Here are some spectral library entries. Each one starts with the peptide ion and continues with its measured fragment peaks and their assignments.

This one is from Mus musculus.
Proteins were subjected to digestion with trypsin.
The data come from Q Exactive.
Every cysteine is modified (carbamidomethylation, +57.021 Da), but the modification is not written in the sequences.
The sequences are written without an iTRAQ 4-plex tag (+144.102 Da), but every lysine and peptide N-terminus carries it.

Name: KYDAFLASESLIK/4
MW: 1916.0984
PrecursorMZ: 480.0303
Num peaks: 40
102.055 8 E immonium
110.071 6
120.081 18 F immonium
136.076 7 Y immonium
145.108 7 whole tag
173.129 13
175.119 4
199.071 9 int(SE-18)
217.082 7 int(SE)
246.193 4
286.103 9 int(SES-18)
291.215 100 y1
304.114 4 int(SES)
348.202 38 b3(2+)
381.237 6
383.721 37 b4(2+)
388.267 6
404.299 92 y2
415.273 5
442.757 4
443.258 46
456.253 5
456.755 8
457.255 80 b5(2+)
499.800 13
513.298 4
513.797 44 b6(2+)
517.383 13 y3
549.316 19 b7(2+)
583.827 18 b8-18(2+)
592.832 5 b8(2+)
604.416 15 y4
695.399 16 b3
766.435 20 b4
814.474 11
885.509 9 a5
912.502 4
913.503 37 b5
1026.588 10 b6
1097.626 5 b7
Match confidence: almost certain

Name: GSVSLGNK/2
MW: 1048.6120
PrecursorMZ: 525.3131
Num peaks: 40
145.108 29 whole tag
174.135 16 a1
202.130 22 b1
228.182 15
231.157 6
259.152 17
261.168 14 a2
289.163 47 b2
291.215 58 y1
342.225 7
358.219 6
360.236 44 a3
370.220 12 b3-18
388.231 52 b3
405.258 26 y2
419.274 9
445.253 9 y3-17
457.253 40 b4-18
462.279 85 y3
475.263 39 b4
489.316 13
490.319 15
516.308 19 p-18(2+)
560.351 8 a5
566.342 15
570.337 17 b5-18
575.364 41 y4
588.347 9 b5
644.385 6 y5-18
645.369 16 b6
662.396 87 y5
759.411 8 b7
760.397 11
761.465 17 y6
777.423 10
791.454 23
848.496 22 y7
887.507 12
888.494 13
905.516 100
Match confidence: almost certain

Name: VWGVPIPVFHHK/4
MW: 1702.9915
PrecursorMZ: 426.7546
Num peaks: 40
110.071 35 H immonium
120.081 23 F immonium
136.076 11
145.108 28 whole tag
169.134 40 int(VP-28)
175.119 8
183.149 45 int(PI-28)
197.128 33 int(VP)
211.144 7 int(PI)
214.641 13 y2(2+)
216.182 8 a1
244.178 16 b1
257.140 12 int(FH-28)
258.193 7
275.125 9 int(HH)
283.170 31 y3(2+)
285.134 22 int(FH)
291.215 68 y1
339.186 7
344.197 7 int(PVF)
347.700 10
356.704 24 y4(2+)
371.277 9
403.217 7
406.236 12 y5(2+)
410.263 7 y2-18
421.253 10
434.252 6
451.279 7
453.261 8
454.765 39 y6(2+)
481.255 7 int(PVFH)
484.362 9
487.279 100 b3
558.352 19 a4
565.333 22 y3
586.347 63 b4
602.305 8
712.401 18 y4
908.523 10 y6
Match confidence: almost certain

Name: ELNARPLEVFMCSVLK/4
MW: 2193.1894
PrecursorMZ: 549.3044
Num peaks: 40
104.053 16 M immonium
110.071 19
120.081 73 F immonium
133.043 18 C(cam) immonium
136.076 42
145.109 26 whole tag
159.092 7
175.119 17
181.097 8
199.108 9
227.103 8
258.193 11
274.152 8 b1
279.133 10
291.215 100 y1
341.145 9
362.251 13
388.267 8
404.299 94 y2
443.733 7
458.253 12
488.755 11
503.367 17 y3
520.305 8
521.268 13
531.290 22
532.358 18
533.288 8
534.302 70 b8(2+)
569.841 13
583.836 87 b9(2+)
590.400 21 y4
643.372 16
645.443 11
657.371 61 b10(2+)
733.388 8
750.429 10 y5
757.400 13
1067.596 15 b8
1166.665 20 b9
Match confidence: almost certain

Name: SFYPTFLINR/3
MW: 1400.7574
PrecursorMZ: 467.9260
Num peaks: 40
104.053 5
110.071 10
120.081 100 F immonium
136.076 31 Y immonium
145.108 9 whole tag
158.092 6 y1-17
171.113 6
175.119 33 y1
181.097 5
199.180 7
229.155 6
232.141 16 b1
233.165 9 int(FL-28)
255.109 8
261.159 7 int(FL)
272.135 26 y2-17
289.162 19 y2
291.215 31
351.215 9 a2
358.221 7
379.210 43 b2
385.219 9 y3-17
402.246 54 y3
404.299 25
421.222 10
459.232 5
473.283 5
514.278 54 a3
515.329 51 y4
530.306 24
542.273 67 b3
573.321 7
592.361 9
633.352 5
644.355 8
661.346 6
662.399 32 y5
722.363 16 b5-18
763.447 9 y6
773.430 5
Match confidence: almost certain

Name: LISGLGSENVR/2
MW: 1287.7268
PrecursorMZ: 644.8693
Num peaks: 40
110.071 31
120.081 9
133.043 8
136.076 19
145.108 100 whole tag
158.092 10 y1-17
159.092 10
163.118 11
175.119 55 y1
228.182 12
230.198 31 a1
240.098 19
258.108 9
258.193 61 b1
274.152 12
291.215 77
308.173 8
357.176 10
362.252 41
371.278 10 b2
386.251 13
388.232 17 y3
388.268 9
404.299 15
471.276 10
514.309 12
515.333 11 b4
544.321 18
548.332 23
626.308 25
628.358 21
659.346 9
661.327 18 y6
741.438 11
774.407 9 y7
831.432 26 y8
918.464 67 y9
1014.541 8
1031.549 54 y10
1144.635 61
Match confidence: almost certain